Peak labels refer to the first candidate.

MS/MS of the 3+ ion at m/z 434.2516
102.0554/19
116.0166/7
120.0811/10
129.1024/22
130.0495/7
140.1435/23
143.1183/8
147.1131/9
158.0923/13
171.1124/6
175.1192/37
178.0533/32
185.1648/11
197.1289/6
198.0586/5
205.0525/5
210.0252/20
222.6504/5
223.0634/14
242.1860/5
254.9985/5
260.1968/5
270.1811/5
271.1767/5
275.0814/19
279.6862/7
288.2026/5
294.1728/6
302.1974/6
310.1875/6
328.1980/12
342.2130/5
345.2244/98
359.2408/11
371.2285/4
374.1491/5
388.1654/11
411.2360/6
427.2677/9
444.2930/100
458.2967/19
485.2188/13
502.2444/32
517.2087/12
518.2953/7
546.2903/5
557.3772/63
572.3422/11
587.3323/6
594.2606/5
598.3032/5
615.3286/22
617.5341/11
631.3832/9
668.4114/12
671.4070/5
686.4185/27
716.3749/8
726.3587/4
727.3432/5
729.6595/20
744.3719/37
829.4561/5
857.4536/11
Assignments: 175.1192: y1 +R, 288.2026: y2 +L, 345.2244: y3 +G, 444.2930: y4 +V, 222.6504: y4++, 557.3772: y5 +I, 686.4185: y6 +E, 342.2130: b3 +KVN, 502.2444: b4 +C[Carbamidomethyl], 615.3286: b5 +L, 744.3719: b6 +E, 857.4536: b7 +I, 158.0923: y1-NH3, 271.1767: y2-NH3, 328.1980: y3-NH3, 427.2677: y4-NH3, 668.4114: y6-H2O, 485.2188: b4-NH3, 598.3032: b5-NH3, 726.3587: b6-H2O, 727.3432: b6-NH3, 587.3323: a5, 716.3749: a6, 829.4561: a7, 143.1183: int. GL-CO, 171.1124: int. GL, 270.1811: int. IVG, 275.0814: int. NC[Carbamidomethyl], 374.1491: int. VNC[Carbamidomethyl], 388.1654: int. NC[Carbamidomethyl]L, 517.2087: int. NC[Carbamidomethyl]LE, 102.0554: imm E
Match: KVNC[Carbamidomethyl]LEIVGLR
Confidence in the match: firm
Precursor error: -0.2 ppm; Share of listed intensity explained: 66%; Neutral mass: 1299.733 Da
Further peaks fit a co-eluting peptide: LKEFIVNPTLK [z=3] - 147.1131: y1, 242.1860: b2, 260.1968: y2, 371.2285: b3, 458.2967: y4, 518.2953: b4, 572.3422: y5, 631.3832: b5, 671.4070: y6

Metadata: Proteolysis: trypsin. The fragmentation method was HCD, and the measurements were made on Q Exactive.